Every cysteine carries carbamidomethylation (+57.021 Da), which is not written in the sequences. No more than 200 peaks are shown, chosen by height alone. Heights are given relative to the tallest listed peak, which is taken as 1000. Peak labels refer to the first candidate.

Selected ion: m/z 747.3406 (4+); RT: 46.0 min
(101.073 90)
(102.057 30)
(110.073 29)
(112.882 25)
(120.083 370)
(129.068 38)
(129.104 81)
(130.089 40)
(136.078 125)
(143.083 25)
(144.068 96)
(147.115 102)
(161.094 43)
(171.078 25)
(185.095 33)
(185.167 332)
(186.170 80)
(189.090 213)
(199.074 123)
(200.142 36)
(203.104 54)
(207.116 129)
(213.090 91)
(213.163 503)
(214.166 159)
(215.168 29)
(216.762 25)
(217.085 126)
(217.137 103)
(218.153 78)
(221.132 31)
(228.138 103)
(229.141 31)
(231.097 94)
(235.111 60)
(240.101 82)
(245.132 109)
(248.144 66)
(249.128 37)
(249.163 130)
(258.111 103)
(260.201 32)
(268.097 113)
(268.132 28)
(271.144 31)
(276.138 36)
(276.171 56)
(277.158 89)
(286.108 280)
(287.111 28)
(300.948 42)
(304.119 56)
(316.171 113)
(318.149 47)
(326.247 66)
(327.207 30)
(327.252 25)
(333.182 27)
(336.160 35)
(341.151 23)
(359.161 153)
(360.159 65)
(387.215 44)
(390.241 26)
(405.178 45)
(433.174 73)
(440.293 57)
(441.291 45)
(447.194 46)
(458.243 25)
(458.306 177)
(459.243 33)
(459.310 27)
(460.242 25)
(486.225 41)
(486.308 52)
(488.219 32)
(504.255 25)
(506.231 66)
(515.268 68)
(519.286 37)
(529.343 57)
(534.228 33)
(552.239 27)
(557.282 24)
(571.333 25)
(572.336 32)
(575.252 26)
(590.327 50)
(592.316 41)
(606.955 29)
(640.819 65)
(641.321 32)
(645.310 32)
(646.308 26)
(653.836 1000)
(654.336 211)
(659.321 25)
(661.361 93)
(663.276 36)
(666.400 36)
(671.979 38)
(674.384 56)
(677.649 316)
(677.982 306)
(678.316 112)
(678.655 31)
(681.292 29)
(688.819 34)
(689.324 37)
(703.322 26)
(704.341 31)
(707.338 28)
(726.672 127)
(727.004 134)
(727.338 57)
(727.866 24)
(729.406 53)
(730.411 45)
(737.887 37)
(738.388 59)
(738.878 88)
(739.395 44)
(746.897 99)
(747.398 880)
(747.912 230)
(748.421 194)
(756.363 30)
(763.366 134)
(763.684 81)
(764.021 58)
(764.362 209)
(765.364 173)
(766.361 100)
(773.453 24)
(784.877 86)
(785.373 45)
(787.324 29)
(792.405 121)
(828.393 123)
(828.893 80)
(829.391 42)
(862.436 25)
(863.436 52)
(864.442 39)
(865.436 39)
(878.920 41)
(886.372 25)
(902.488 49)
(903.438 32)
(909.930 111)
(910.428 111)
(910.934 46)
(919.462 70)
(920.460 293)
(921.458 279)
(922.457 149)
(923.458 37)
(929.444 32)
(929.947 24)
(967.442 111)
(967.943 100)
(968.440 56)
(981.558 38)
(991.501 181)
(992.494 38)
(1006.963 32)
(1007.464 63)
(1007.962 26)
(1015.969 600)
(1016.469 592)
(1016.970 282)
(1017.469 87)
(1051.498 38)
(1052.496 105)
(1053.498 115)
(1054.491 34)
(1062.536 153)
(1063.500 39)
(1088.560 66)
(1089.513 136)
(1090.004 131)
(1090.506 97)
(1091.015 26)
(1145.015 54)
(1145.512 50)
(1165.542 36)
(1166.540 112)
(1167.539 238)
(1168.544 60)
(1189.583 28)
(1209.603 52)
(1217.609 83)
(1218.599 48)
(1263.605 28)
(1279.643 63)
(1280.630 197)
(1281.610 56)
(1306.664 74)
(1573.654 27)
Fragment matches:
101.07 immonium Q
102.06 immonium E
110.07 immonium H
120.08 immonium F
129.10 y1-H2O
130.09 y1-NH3
136.08 immonium Y
147.12 y1
189.09 a2
199.07 b2-H2O
217.09 b2
260.20 y2
286.11 b3-H2O
287.11 b3-H2O 13C
304.12 b3
318.15 TSF-H2O internal
336.16 TSF internal
341.15 TEQ-H2O internal
359.16 TEQ internal
360.16 FPD internal
433.17 b4-H2O
440.29 y4-H2O
458.31 y4
459.31 y4 13C
488.22 QFPD internal
506.23 FTEQ internal
529.34 y5
534.23 b5-H2O
552.24 b5
606.96 y16+++
659.32 y11++
663.28 b6-H2O
666.40 y6
677.65 y18+++
677.98 y18+++ 13C
678.32 y18+++ 13C2
678.66 y18+++ 13C3
726.67 y19+++
727.00 y19+++ 13C
727.34 y19+++ 13C2
756.36 y13++
784.88 y14++
785.37 y14++ 13C
828.39 y15++
828.89 y15++ 13C
829.39 y15++ 13C2
909.93 y16++
910.43 y16++ 13C
910.93 y16++ 13C2
967.44 y17++
967.94 y17++ 13C
968.44 y17++ 13C2
1006.96 y18-H2O++
1007.46 y18-NH3++
1007.96 y18-NH3++ 13C
1015.97 y18++
1016.47 y18++ 13C
1016.97 y18++ 13C2
1017.47 y18++ 13C3
1089.51 y19++
1145.02 y20-NH3++
1145.51 y20-NH3++ 13C
1189.58 y10
Top candidate: DTSFTEQFPDYSGGHQCSFEHAPTIK
Assignment confidence: very strong, 99%
Mods: only the fixed ones; Elemental formula: C131H184N34O45S; Error: +15.3 ppm; Bonds covered: 17 of 25; Source protein: ATP-dependent helicase/nuclease subunit A (addA, A0A291KE63); Protein's organism: Brochothrix thermosphacta; Measured neutral mass: 2985.333 Da; Residues the ladder does not order: D1-T2, F4-T5, E6-Q7, G14-H15, C17-E20, P23-T24

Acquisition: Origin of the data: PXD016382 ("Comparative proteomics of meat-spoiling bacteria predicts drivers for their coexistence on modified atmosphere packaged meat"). Sample conditions: material: bacterial cells; medium: meat simulation medium; time: exponential growth phase. The peptides come from proteins digested with trypsin. Recorded with HCD fragmentation (instrument: Q Exactive HF-X).